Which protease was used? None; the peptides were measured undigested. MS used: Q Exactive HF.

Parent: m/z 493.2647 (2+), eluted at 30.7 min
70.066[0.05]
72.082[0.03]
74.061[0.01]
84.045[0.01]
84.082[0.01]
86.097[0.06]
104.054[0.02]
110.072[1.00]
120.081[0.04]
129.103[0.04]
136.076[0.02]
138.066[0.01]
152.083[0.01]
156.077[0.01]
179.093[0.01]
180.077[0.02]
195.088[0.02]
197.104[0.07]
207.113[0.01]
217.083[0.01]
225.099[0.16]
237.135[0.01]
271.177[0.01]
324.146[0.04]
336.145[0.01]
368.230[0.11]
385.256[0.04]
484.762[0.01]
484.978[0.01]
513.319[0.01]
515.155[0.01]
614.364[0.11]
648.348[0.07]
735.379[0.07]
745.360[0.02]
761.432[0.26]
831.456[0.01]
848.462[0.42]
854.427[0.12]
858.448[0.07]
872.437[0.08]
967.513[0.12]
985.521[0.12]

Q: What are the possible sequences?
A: HSFTQPRL - 0.99

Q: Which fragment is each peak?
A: 70.07 P immonium, 74.06 T immonium, 84.05 Q-NH3 immonium, 86.10 L/I immonium, 110.07 H immonium, 120.08 F immonium, 197.10 a2, 225.10 b2, 271.18 y2-NH3, 368.23 y3-NH3, 385.26 y3, 513.32 y4, 614.36 y5, 761.43 y6, 848.46 y7, 854.43 b7, 985.52 prec

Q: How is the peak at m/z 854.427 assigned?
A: The ion b7 gives the peak at m/z 854.427; it corresponds to the first 7 residues (HSFTQPR), charge 1+.